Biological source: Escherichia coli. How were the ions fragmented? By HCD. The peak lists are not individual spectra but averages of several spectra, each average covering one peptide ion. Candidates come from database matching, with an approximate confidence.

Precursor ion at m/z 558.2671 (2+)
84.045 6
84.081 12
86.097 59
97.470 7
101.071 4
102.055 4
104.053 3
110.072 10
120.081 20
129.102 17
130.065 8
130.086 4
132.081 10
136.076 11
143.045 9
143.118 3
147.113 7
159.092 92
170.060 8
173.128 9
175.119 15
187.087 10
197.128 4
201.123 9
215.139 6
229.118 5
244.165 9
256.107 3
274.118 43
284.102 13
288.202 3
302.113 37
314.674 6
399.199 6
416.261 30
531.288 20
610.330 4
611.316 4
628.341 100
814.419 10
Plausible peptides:
  DWWPN[+0.9840]QLR [0.99]
Modified residues: deamidation on N5; Theoretical neutral mass: 1114.5196 Da; Share of listed intensity explained: 70%; From protein: Catalase-peroxidase (katG, P13029); Residues: 35-42; Taxon: Escherichia coli
Peak identities: 175.119 y1, 288.202 y2, 416.261 y3, 531.288 y4, 628.341 y5, 314.674 y5++, 814.419 y6, 302.113 b2, 611.316 y5-NH3, 399.199 y6-NH3++, 284.102 b2-H2O, 274.118 a2, 84.045 imm Q-NH3, 86.097 imm L/I, 101.071 imm Q, 159.092 imm W